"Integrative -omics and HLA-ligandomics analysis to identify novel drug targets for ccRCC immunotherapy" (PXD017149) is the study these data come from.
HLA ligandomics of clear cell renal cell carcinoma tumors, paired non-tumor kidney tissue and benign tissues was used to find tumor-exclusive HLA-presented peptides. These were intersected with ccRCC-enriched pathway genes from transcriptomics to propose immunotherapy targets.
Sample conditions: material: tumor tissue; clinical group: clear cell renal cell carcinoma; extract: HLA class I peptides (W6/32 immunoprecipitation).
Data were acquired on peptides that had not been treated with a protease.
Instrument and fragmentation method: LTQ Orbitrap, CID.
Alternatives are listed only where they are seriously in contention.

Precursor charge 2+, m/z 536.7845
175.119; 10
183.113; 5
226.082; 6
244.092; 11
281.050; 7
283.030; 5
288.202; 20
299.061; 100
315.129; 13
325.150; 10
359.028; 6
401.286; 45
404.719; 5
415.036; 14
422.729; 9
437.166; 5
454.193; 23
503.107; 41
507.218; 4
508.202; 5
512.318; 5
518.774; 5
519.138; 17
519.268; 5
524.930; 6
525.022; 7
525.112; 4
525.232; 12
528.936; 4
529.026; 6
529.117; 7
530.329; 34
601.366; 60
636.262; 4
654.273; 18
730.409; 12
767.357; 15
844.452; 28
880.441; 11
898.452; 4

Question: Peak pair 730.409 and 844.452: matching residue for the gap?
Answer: Gap of 114.043 observed, consistent with residue mass 114.043 for asparagine (N).

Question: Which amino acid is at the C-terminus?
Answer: That is arginine (R).

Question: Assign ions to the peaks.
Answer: 175.119 -> y1, 288.202 -> y2, 401.286 -> y3, 530.329 -> y4, 601.366 -> y5, 730.409 -> y6, 844.452 -> y7, 422.729 -> y7(2+), 898.452 -> b8, 512.318 -> y4-H2O, 325.150 -> b3-H2O, 454.193 -> b4-H2O, 525.232 -> b5-H2O, 654.273 -> b6-H2O, 767.357 -> b7-H2O, 880.441 -> b8-H2O, 226.082 -> int NE-H2O, 244.092 -> int NE, 315.129 -> int NEA

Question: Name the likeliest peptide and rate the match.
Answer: EVNEAELLR, confident, 99%